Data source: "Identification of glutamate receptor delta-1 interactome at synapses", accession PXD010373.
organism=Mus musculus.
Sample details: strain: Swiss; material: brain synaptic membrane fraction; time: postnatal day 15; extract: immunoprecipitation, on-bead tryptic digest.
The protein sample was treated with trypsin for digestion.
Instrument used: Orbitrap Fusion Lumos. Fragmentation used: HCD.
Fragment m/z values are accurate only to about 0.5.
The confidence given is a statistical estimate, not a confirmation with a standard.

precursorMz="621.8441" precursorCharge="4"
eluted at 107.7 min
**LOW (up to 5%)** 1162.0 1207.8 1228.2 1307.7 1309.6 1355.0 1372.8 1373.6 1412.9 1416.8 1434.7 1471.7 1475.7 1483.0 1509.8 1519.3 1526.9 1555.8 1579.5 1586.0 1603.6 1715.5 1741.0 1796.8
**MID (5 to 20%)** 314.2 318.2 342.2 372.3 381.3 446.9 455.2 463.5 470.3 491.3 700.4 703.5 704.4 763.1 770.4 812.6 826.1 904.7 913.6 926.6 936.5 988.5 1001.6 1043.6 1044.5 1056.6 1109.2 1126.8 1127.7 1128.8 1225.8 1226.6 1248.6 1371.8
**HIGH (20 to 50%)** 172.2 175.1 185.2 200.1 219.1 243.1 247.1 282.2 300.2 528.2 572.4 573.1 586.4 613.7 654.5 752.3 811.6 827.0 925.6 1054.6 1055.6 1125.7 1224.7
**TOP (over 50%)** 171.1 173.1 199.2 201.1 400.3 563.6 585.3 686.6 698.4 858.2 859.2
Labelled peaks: 171.1 -> a2 | 175.1 -> y1 | 199.2 -> b2 | 282.2 -> b3-H2O | 300.2 -> b3 | 381.3 -> b4-H2O | 400.3 -> y3 | 463.5 -> y8^2+ | 491.3 -> y13^3+ | 528.2 -> y4 | 563.6 -> y10^2+ | 572.4 -> y15^3+ | 585.3 -> y5 | 586.4 -> y5 isotope | 686.6 -> y12^2+ | 698.4 -> y6 | 752.3 -> b7-H2O | 763.1 -> y20^3+ | 770.4 -> b7 | 811.6 -> y7 | 812.6 -> y7 isotope | 858.2 -> y15^2+ | 913.6 -> y16-H2O^2+ | 925.6 -> y8 | 926.6 -> y8 isotope | 1054.6 -> y9 | 1125.7 -> y10 | 1126.8 -> y10 isotope | 1207.8 -> y11-NH3 | 1224.7 -> y11 | 1225.8 -> y11 isotope | 1371.8 -> y12 | 1372.8 -> y12 isotope
First choice: VVTVLEEPFVM[+15.9949]VAENILGQPKR
Conf.: very high
PTMs: oxidation on M11; Elemental formula: C112H186N28O33S; Theoretical neutral mass: 2483.3458 Da; Bonds covered: 15 of 21; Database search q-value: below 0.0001; Protein match: Glutamate receptor ionotropic, delta-1 (Grid1, Q61627); Organism: Mus musculus; Measured neutral mass: 2483.347 Da